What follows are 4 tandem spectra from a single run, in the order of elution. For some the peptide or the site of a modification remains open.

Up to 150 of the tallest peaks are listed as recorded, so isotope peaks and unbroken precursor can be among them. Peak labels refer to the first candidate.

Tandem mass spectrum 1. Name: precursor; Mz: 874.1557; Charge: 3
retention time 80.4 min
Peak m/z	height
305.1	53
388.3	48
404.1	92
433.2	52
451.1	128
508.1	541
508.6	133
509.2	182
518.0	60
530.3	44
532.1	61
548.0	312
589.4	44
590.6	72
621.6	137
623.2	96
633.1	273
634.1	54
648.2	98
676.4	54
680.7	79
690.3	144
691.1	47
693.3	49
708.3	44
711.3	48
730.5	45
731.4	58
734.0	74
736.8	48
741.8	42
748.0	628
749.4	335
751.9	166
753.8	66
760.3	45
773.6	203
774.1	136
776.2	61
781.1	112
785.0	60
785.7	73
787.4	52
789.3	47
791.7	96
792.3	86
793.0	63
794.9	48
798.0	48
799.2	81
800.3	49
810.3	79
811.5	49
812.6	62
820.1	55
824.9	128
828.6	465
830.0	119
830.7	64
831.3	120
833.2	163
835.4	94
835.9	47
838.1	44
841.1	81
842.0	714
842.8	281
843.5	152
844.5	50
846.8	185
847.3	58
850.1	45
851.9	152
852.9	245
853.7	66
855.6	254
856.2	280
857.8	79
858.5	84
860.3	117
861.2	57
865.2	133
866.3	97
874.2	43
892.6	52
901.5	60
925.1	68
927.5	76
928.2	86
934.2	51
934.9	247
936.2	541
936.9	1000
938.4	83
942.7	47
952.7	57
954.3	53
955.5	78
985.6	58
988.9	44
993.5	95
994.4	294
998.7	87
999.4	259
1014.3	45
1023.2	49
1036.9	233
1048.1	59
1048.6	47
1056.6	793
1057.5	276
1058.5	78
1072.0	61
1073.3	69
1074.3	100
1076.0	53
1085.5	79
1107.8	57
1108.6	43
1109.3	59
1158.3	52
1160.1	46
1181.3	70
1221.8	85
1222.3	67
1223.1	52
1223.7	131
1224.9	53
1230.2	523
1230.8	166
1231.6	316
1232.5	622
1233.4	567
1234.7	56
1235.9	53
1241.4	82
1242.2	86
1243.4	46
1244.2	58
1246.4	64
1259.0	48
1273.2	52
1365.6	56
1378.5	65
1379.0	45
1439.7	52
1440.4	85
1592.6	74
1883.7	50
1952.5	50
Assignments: 451.1 (y1), 508.1 (y2), 623.2 (y3), 865.2 (y5), 936.2 (y6), 1073.3 (y7), 1241.4 (y9), 621.6 (y9 2+), 1439.7 (y11), 936.9 (y12 2+), 994.4 (y13 2+), 404.1 (b1), 518.0 (b2), 633.1 (b3), 748.0 (b4), 1378.5 (b7), 773.6 (b9 2+), 934.9 (b12 2+), 999.4 (b13 2+), 1056.6 (b14 2+), 847.3 (y5-H2O), 833.2 (b10-H2O 2+), 634.1 (b3 13C)
Possible sequences:
1. (tmtpro)-VNDDK(tmtpro)PTPAHALEDGK(tmtpro) isolated at M+1 98%
Theoretical neutral mass: 2618.4486 Da
Matched intensity: 31%
Bond coverage: 13 of 15
Precursor neutral mass: 2619.445 Da (M+1 peak)

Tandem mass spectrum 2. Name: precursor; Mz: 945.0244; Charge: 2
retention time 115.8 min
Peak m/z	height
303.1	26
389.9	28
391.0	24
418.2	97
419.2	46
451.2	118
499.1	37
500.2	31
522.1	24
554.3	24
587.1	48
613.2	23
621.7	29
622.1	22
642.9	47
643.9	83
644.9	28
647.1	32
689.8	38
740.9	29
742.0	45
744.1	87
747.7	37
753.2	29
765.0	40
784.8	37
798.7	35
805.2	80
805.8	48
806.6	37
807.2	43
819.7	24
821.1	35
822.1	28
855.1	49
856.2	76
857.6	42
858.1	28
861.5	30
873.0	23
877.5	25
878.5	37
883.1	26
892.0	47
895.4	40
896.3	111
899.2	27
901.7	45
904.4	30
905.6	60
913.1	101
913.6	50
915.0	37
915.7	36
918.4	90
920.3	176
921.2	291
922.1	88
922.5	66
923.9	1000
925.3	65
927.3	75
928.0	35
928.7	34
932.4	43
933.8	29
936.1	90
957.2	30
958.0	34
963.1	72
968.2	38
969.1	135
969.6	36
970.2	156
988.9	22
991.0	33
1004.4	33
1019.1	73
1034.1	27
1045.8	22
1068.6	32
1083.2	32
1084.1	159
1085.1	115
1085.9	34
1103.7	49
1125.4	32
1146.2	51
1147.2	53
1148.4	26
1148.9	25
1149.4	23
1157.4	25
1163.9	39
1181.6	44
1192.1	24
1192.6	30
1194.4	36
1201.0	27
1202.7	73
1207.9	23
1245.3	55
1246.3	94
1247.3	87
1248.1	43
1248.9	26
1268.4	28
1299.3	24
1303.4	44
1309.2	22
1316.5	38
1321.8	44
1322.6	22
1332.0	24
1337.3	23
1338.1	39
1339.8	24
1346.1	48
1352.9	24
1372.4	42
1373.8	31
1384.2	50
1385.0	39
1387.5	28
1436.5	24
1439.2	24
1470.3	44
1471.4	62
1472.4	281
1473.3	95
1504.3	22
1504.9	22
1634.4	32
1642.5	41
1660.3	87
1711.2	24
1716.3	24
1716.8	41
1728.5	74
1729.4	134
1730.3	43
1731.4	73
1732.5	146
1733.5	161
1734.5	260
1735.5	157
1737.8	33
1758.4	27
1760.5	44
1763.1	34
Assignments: 418.2 (b1)
Possible sequences:
1. (tmtpro)-ISGQDDIIVGSPVAGR isolated at M+1 45%
Precursor neutral mass: 1888.034 Da (M+1 peak)

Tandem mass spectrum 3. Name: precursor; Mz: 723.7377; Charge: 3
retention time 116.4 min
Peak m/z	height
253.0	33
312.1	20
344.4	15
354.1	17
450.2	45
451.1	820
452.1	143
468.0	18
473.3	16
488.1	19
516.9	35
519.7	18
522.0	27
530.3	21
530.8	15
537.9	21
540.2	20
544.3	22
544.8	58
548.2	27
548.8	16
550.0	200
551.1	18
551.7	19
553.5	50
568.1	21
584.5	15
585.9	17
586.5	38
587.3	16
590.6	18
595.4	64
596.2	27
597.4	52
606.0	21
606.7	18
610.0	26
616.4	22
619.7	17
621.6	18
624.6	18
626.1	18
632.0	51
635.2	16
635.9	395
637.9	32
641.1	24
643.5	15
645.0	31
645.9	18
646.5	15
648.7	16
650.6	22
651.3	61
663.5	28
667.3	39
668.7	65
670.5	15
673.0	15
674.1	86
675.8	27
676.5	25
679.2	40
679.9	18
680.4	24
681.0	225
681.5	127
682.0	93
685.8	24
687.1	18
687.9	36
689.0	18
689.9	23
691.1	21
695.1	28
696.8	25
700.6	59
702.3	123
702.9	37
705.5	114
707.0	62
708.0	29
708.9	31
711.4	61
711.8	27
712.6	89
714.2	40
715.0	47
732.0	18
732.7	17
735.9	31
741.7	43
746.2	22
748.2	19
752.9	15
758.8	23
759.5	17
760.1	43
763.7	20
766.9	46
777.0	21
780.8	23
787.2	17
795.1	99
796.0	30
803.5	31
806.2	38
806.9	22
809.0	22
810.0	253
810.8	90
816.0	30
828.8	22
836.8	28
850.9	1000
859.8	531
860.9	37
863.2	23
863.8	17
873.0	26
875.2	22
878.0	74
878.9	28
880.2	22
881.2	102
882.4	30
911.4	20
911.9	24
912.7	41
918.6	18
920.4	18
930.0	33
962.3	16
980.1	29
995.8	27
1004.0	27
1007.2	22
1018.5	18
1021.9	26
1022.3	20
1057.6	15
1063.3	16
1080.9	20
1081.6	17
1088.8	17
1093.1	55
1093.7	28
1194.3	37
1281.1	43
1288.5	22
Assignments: 451.1 (y1), 550.0 (y2), 651.3 (y3), 881.2 (y5), 1288.5 (b9), 702.3 (b10 2+), 810.0 (b12 2+), 859.8 (b13 2+), 635.9 (b9-H2O 2+), 850.9 (b13-H2O 2+), 452.1 (y1 13C), 551.1 (y2 13C)
Possible sequences:
1. (tmtpro)-AYQPNPITVN(deam)DTVK(tmtpro) 98%
Theoretical neutral mass: 2168.1974 Da
Matched intensity: 45%
Bond coverage: 5 of 13
Source protein: Gp18.2 (18.2, B6V2T1)
Precursor neutral mass: 2168.191 Da

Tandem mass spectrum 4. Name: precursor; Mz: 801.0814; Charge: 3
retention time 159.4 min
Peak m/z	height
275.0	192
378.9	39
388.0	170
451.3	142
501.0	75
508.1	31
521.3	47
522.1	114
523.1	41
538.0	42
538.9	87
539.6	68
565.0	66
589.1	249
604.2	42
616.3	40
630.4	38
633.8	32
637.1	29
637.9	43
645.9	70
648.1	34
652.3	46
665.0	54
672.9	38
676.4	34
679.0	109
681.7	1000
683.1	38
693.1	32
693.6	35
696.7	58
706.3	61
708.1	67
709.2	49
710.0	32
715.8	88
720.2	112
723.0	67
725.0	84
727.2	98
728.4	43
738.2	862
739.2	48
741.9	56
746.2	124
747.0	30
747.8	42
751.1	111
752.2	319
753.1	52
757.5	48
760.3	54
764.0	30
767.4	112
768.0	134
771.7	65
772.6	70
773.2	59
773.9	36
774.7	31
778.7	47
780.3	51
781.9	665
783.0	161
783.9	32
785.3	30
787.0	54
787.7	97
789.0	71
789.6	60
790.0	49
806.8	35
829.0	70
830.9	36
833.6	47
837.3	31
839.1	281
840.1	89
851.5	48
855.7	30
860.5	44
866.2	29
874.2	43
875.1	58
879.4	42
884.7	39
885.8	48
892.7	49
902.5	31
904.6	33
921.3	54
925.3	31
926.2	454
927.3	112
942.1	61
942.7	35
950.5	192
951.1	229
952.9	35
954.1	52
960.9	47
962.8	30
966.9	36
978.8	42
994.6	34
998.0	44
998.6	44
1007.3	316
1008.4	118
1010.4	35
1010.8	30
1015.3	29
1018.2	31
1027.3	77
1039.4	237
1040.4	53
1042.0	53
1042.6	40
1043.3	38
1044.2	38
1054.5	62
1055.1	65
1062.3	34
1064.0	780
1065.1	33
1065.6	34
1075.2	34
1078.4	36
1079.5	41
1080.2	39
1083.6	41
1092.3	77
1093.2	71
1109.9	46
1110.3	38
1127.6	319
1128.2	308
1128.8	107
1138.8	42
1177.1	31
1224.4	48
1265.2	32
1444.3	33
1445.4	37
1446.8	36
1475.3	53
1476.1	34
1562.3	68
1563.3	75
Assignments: 275.0 (y3), 388.0 (y4), 501.0 (y5), 839.1 (y8), 926.2 (y9), 1039.4 (y10), 1110.3 (y11), 604.2 (b3), 751.1 (b4), 1078.4 (b7), 589.1 (b8 2+), 681.7 (b10 2+), 738.2 (b11 2+), 781.9 (b12 2+), 951.1 (b15 2+), 1007.3 (b16 2+), 1064.0 (b17 2+), 1127.6 (b19 2+), 840.1 (y8 13C), 927.3 (y9 13C), 1040.4 (y10 13C)
Possible sequences:
1. (tmtpro)-GNQM(ox)PDDVNALSPQIIIGAQ 90%
Theoretical neutral mass: 2400.2280 Da
Matched intensity: 46%
Bond coverage: 12 of 19
Precursor neutral mass: 2400.222 Da

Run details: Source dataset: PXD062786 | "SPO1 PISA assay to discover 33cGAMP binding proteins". Sample species: Bacillus phage SPO1. The study asks which proteins in Bacillus phage SPO1-infected cell lysate bind the bacterial immune signal 3′3′-cGAMP, as part of discovering the anti-CBASS protein Acb4. Lysates were incubated with buffer, 3′3′-cGAMP or 3′3′-cGG, heated across a temperature gradient, and the soluble proteins were compared by TMT-multiplexed proteome integral solubility alteration (PISA) proteomics. Experimental condition: material: phage-infected cell lysate; extract: soluble protein after heat treatment (PISA); multiplexed conditions: buffer control, 3′3′-cGAMP 200 µM, 3′3′-cGG 200 µM; heat gradient 48–58 °C. Peptides were generated by digestion with trypsin. Acquired on Orbitrap Eclipse with CID. Low-resolution MS/MS; allow 0.5 m/z on fragment masses.